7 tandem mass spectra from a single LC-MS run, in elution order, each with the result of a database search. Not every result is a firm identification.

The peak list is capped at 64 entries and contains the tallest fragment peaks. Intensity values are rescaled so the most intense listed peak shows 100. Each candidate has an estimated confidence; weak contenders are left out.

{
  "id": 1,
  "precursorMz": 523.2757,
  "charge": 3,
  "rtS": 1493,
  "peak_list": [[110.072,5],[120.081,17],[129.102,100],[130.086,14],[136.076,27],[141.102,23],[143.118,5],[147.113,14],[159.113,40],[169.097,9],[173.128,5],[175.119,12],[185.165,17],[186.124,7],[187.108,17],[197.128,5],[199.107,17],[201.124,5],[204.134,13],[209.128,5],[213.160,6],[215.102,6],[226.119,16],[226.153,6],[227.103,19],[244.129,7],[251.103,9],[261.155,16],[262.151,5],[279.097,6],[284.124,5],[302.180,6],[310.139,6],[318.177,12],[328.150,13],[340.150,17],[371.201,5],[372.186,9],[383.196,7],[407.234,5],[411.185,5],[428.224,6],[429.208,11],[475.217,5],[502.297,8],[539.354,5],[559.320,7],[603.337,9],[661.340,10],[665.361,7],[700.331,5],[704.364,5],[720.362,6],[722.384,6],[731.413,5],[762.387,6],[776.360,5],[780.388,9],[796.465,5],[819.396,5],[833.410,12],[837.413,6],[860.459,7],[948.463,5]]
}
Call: KPETFKD(+57.02)YLQNK
Confidence: 50%
Other possibilities: KPE(+57.02)TFKDYLQNK 15%; anything else 35%
The site of the modification is ambiguous.
Observed mass: 1566.805 Da
Labelled peaks under the best match: 129.102 is y1-H2O; 136.076 is Imm-Y; 120.081 is Imm-F; 261.155 is y2; 130.086 is y1-NH3; 147.113 is y1; 328.150 is int(PET); 169.097 is b3-H2O++; 372.186 is y3-NH3; 502.297 is y4; 244.129 is y2-NH3; 665.361 is y5; 720.362 is y11++; 226.153 is b2; 310.139 is int(PET-H2O); 837.413 is y6; 819.396 is y6-H2O; 475.217 is int(PETF); 371.201 is y3-H2O; 209.128 is b2-NH3; 731.413 is b6

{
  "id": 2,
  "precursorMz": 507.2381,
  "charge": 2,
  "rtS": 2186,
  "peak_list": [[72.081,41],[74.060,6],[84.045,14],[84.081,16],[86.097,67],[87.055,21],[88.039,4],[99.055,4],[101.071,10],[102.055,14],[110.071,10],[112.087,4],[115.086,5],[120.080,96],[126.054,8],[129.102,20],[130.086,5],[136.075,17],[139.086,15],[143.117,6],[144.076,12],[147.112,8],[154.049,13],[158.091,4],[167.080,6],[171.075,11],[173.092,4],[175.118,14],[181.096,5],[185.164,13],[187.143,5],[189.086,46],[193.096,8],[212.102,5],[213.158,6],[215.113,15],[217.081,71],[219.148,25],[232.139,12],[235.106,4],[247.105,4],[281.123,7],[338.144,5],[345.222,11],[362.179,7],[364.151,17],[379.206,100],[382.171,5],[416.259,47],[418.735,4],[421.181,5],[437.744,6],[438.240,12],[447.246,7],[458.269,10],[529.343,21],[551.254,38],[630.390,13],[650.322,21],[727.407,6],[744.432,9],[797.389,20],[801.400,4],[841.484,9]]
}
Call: unidentified
Observed mass: 1012.462 Da

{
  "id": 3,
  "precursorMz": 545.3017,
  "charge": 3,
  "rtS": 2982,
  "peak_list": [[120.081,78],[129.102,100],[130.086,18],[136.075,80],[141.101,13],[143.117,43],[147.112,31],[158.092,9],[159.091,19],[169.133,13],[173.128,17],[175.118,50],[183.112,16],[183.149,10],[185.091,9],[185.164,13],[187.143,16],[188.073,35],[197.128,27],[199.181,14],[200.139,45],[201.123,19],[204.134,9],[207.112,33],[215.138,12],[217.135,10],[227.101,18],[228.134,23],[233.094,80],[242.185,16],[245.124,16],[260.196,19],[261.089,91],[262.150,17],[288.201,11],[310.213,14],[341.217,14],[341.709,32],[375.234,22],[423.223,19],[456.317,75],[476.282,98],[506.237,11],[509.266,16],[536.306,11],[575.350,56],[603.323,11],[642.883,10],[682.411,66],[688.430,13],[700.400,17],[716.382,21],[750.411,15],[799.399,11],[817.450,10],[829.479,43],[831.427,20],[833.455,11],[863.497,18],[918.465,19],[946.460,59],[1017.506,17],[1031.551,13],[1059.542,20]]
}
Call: none found
Observed mass: 1632.883 Da

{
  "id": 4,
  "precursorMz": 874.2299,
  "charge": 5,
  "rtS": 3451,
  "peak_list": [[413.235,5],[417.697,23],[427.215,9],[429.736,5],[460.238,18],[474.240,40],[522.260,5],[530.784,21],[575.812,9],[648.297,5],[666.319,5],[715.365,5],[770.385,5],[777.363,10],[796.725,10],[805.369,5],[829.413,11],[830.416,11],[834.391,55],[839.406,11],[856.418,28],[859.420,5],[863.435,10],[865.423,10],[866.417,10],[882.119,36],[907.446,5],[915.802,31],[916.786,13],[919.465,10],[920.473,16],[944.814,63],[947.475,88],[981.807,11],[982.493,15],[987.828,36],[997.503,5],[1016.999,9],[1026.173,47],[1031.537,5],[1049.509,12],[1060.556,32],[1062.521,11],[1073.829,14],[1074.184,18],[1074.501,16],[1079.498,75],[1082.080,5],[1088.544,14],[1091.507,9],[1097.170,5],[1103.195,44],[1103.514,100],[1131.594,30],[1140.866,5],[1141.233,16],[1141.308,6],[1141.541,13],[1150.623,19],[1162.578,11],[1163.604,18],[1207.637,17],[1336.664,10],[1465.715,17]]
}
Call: (+57.02)-M(+15.99)VRPGYGLLAC(+57.02)DESTGTVGTRLESIGLENTEENRQVWR
Confidence: 25%
Other possibilities: (+57.02)-MVRP(+15.99)GYGLLAC(+57.02)DESTGTVGTRLESIGLENTEENRQVWR 15%; anything else 60%
The site of the modification is ambiguous.
Observed mass: 4366.113 Da
Labelled peaks under the best match: 947.475 is b8; 1079.498 is y28+++; 944.814 is y25+++; 834.391 is b7; 1026.173 is y27+++; 1103.195 is y29+++; 474.240 is b8++; 987.828 is y26+++; 882.119 is y23+++; 1060.556 is b9; 915.802 is y24+++; 1131.594 is b10; 417.697 is b7++; 530.784 is b9++; 460.238 is b3; 863.435 is y14-H2O++; 777.363 is b6; 666.319 is y10++; 907.446 is y15-NH3++; 1140.866 is y30+++; 429.736 is y6++; 413.235 is int(IGLE)

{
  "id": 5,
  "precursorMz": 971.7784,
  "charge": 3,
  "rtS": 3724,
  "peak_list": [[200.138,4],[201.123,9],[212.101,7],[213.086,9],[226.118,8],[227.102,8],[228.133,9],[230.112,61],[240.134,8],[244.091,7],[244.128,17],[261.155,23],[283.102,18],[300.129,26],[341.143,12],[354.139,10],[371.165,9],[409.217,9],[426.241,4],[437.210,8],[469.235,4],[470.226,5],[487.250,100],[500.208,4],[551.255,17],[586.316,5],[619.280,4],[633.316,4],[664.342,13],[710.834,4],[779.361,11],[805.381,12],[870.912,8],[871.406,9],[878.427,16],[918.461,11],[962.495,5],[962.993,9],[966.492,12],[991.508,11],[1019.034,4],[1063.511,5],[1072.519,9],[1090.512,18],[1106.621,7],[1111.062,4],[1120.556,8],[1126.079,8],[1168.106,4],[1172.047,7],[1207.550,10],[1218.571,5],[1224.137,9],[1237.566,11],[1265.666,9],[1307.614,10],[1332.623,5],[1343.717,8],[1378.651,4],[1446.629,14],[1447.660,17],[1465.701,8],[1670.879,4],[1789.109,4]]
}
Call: (+57.02)-NQAEALC(+57.02)FEAEKEVSSFNDTVPENK
Confidence: 25%
Other possibilities: anything else 75%
Observed mass: 2912.313 Da
Labelled peaks: 487.250 is y4; 300.129 is b2; 261.155 is y2; 283.102 is b2-NH3; 1447.660 is y13-H2O; 244.128 is y4++; 341.143 is int(PEN); 1237.566 is y11; 354.139 is b3-NH3; 1207.550 is y21++; 1307.614 is y23++; 371.165 is b3; 201.123 is int(TV); 227.102 is int(PE); 244.091 is int(EN); 1172.047 is y20++; 1063.511 is y9; 470.226 is y4-NH3; 586.316 is y5; 469.235 is y4-H2O; 619.280 is y11++; 500.208 is b4

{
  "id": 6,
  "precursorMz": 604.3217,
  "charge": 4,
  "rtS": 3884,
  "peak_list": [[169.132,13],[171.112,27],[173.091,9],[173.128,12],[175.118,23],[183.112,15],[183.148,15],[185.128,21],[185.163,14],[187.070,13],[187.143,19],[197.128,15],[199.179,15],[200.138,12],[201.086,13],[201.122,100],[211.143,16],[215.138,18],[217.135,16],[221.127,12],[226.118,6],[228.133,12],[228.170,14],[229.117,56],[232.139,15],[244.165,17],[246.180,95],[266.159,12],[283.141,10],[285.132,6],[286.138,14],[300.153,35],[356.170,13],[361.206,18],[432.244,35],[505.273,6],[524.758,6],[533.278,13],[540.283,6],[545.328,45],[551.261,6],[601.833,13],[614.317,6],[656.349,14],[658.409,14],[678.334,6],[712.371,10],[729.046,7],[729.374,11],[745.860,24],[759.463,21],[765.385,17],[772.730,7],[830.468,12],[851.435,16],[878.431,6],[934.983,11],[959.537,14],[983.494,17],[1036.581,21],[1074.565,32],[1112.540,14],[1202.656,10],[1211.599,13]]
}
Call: VEAFHKVDDAVKDAETLLADVK at M+1
Confidence: 99%
Other possibilities: none close
Calculated mass: 2412.2537 Da; Observed mass: 2413.258 Da (M+1 peak)
Labelled peaks: 201.122 is a2; 246.180 is y2; 229.117 is b2; 545.328 is y5; 432.244 is y4; 300.153 is b3; 1074.565 is y10; 171.112 is int(AV); 759.463 is y7; 185.128 is int(LA); 187.143 is int(TL-CO); 361.206 is y3; 215.138 is int(TL); 851.435 is y16++; 197.128 is int(TL-H2O); 658.409 is y6; 1112.540 is b10; 656.349 is y18+++; 228.170 is y2-H2O; 286.138 is int(DAV); 959.537 is y9; 601.833 is y11++; 187.070 is int(DA); 356.170 is int(AFH); 1211.599 is b11; 201.086 is int(EA); 266.159 is int(HK); 729.374 is y20+++ 13C; 712.371 is b6; 1202.656 is y11; 173.091 is int(EA-CO); 729.046 is y20+++; 878.431 is b16++; 285.132 is int(FH)

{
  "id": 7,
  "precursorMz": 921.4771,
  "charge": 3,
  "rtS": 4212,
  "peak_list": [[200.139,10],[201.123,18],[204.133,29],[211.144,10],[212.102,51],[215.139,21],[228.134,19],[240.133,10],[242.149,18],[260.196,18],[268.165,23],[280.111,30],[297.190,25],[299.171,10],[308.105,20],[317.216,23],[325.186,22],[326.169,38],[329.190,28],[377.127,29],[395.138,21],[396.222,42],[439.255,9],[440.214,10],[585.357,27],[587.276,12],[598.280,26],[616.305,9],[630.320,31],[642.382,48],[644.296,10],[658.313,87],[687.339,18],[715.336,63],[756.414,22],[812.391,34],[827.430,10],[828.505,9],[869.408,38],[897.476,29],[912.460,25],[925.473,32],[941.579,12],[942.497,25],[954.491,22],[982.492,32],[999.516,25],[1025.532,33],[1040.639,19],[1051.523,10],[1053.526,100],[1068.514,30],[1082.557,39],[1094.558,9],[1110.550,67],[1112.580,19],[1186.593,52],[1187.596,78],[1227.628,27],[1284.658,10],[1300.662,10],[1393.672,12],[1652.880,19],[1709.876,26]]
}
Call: RDESVAPGLQPGGLTGDLGWNPLD(+57.02)IK
Confidence: 25%
Other possibilities: RDESVAPGLQPGGLTGDLGWNPLDIK(+57.02) 10%; anything else 65%
The site of the modification is ambiguous.
Observed mass: 2761.409 Da
Labelled peaks under the best match: 1053.526 is b10; 658.313 is b6; 212.102 is int(PGG); 642.382 is y5; 396.222 is int(PGLQ); 812.391 is b8; 1025.532 is a10; 982.492 is y8-NH3; 925.473 is b9; 630.320 is a6; 897.476 is a9; 1227.628 is y10; 1709.876 is y16; 942.497 is y7; 999.516 is y8; 268.165 is int(VAP); 756.414 is y6; 325.186 is int(NPL); 228.134 is int(GGL); 260.196 is y2; 587.276 is b5; 1284.658 is y11; 299.171 is int(GLQ)

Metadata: Origin (species): Phaeodactylum tricornutum. Recorded for this sample: material: cells. The protease here was trypsin. Instrument used: Q Exactive Plus.